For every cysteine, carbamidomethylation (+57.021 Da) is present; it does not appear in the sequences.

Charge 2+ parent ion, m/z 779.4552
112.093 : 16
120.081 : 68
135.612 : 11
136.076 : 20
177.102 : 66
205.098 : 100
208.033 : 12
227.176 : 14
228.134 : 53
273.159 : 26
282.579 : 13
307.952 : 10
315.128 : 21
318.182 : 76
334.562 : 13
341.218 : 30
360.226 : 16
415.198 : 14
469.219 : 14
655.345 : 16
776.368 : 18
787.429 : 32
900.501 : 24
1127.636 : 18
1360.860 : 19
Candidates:
1. GFLLNLIAENLNVK (fairly confident, 90%)
Calculated monoisotopic mass: 1556.8926 Da; Error: +2.1 ppm; Bonds covered: 6 of 13; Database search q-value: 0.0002; Precursor neutral mass: 1556.896 Da; Order not fixed by the main ion series: G1-F2, N5-L6, A8-L11, N12-K14
Ion assignments: 120.081 = F immonium; 177.102 = a2; 205.098 = b2; 227.176 = LL internal; 228.134 = LN internal; 315.128 = AEN internal; 318.182 = b3; 341.218 = LLN internal; 360.226 = y3; 787.429 = y7; 900.501 = y8; 1127.636 = y10

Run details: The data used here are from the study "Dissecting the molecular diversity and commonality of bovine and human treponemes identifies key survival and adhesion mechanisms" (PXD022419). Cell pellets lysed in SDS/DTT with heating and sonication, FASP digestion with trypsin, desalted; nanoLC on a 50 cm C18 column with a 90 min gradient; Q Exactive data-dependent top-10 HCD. Experimental condition: organism: Treponema pedis; material: cell pellet. Enzyme: trypsin. The measurements were made on Q Exactive.